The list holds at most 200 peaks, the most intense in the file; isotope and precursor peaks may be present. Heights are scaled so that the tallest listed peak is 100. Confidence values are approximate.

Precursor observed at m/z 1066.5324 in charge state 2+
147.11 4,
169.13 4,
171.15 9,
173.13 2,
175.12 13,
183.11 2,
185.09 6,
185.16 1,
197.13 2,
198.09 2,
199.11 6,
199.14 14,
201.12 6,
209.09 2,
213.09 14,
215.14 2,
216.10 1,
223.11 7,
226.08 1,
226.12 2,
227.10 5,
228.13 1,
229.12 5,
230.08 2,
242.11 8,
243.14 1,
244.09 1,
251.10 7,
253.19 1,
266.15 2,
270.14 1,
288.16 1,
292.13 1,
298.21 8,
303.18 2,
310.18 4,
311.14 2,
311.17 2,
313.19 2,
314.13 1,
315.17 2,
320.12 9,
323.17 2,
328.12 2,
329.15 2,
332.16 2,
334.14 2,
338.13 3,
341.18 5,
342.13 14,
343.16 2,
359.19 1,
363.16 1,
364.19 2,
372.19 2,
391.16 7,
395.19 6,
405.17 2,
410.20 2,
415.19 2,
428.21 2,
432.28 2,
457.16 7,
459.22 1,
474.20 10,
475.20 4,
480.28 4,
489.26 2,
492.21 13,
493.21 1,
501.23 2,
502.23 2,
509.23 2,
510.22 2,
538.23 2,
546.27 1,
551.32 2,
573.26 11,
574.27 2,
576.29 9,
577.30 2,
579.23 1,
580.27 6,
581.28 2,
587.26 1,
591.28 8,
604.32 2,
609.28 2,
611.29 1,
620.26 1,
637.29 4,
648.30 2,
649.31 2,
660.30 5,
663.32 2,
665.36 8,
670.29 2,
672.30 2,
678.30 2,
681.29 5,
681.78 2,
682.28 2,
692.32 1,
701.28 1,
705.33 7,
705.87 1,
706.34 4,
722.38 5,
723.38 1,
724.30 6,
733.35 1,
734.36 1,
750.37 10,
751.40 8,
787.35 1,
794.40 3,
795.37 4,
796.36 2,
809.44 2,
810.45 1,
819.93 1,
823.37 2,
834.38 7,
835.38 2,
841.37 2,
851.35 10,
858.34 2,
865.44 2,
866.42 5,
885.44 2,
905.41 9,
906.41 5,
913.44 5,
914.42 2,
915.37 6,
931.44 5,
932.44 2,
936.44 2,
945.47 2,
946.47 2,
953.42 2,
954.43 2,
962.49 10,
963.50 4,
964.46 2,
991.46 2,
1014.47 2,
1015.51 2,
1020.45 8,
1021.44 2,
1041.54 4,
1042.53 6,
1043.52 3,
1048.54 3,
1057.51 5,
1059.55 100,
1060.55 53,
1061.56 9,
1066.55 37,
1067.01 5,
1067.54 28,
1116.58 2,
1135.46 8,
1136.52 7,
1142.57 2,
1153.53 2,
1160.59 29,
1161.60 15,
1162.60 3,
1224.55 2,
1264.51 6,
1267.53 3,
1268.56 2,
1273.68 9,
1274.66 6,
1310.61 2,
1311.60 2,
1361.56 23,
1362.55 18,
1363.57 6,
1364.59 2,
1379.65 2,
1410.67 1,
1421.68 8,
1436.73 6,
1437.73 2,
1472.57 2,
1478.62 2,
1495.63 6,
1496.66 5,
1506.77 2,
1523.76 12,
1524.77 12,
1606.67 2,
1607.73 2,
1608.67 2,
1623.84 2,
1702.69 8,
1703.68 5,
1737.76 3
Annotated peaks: 147.11 y1 | 310.18 y2 | 480.28 y4 | 551.32 y5 | 665.36 y6 | 794.40 y7 | 865.44 y8 | 962.49 y9 | 1059.55 y10 | 1160.59 y11 | 1273.68 y12 | 1436.73 y13 | 1523.76 y14 | 251.10 b2 | 338.13 b3 | 510.22 b5 | 609.28 b6 | 945.47 y9-NH3 | 1041.54 y10-H2O | 1042.53 y10-NH3 | 1142.57 y11-H2O | 320.12 b3-H2O | 391.16 b4-H2O | 492.21 b5-H2O | 591.28 b6-H2O | 678.30 b7-H2O | 841.37 b8-H2O | 223.11 a2 | 1057.51 precursor-H2O++ | 266.15 int(PPA) | 270.14 int(TVS-H2O) | 288.16 int(TVS) | 359.19 int(SATV) | 364.19 int(SYL) | 395.19 int(PPAE) | 509.23 int(PPAEN) | 580.27 int(PPAENA) | 493.21 b5-H2O 13C | 946.47 y9-NH3 13C | 963.50 y9 13C | 1060.55 y10 13C | 1161.60 y11 13C | 1162.60 y11 13C2 | 1437.73 y13 13C | 1524.77 y14 13C
What it could be: {"SYSATVSYLTPPAENAGLYK": 0.99}
Modifications: none
Calculated monoisotopic mass: 2131.0474 Da
Backbone bonds with an ion: 16 of 19
From protein: magnesium chelatase (CHLH, B5Y3F4)
Protein's organism: Phaeodactylum tricornutum
Stretches of unproven order: S1-Y2, A4-T5, G17-L18

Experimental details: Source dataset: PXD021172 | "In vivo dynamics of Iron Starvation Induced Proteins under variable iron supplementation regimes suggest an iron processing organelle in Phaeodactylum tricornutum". The sample comes from Phaeodactylum tricornutum. The protease used was trypsin. Measured on Q Exactive Plus.